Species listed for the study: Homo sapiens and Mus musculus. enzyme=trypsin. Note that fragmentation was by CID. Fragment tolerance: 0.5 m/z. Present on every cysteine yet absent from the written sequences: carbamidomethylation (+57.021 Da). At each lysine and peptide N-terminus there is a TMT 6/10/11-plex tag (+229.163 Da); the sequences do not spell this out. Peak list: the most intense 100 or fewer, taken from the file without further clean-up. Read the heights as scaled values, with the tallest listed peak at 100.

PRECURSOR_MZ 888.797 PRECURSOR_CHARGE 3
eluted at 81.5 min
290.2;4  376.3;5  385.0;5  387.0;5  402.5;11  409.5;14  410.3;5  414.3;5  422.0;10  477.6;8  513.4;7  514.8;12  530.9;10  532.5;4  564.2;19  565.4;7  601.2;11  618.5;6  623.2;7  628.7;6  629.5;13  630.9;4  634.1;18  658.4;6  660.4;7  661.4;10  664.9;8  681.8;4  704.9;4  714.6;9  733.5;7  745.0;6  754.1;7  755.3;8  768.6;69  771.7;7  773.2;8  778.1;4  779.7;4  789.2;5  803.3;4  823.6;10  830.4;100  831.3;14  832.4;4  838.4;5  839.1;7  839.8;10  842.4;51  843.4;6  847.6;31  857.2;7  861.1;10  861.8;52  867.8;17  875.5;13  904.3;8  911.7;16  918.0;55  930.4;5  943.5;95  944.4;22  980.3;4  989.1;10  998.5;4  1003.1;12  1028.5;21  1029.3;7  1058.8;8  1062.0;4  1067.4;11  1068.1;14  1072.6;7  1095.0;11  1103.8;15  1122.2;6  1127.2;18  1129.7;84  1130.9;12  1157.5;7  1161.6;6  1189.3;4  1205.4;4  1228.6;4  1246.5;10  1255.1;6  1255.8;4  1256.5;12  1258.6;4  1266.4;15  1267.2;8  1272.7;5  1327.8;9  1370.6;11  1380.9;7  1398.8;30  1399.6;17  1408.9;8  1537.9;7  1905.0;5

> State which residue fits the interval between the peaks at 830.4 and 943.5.
With a residue mass of 113.1, leucine or isoleucine (L/I) matches the gap of 113.1.

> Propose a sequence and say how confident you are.
NQELQWVEAAHWIGLEENLR, probability 0.99

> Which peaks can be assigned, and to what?
514.8 b6++ | 565.4 y9++ | 601.2 b3 | 634.1 y10++ | 704.9 y12++ | 755.3 y6-H2O | 768.6 b11++ | 773.2 y6 | 830.4 y7 | 831.3 y7 iso1 | 842.4 b5 | 843.4 b5 iso1 | 861.8 b12++ | 911.7 y15++ | 918.0 b13++ | 943.5 y8 | 944.4 y8 iso1 | 1003.1 b15++ | 1028.5 b6 | 1029.3 b6 iso1 | 1067.4 b16++ | 1129.7 y9 | 1130.9 y9 iso1 | 1189.3 b18++ | 1228.6 a8 | 1256.5 b8 | 1266.4 y10 | 1327.8 b9 | 1398.8 b10 | 1408.9 y12

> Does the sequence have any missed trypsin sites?
There are none.

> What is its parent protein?
Band 3 anion transport protein (Slc4a1, P04919, Mus musculus), residues 84 to 103.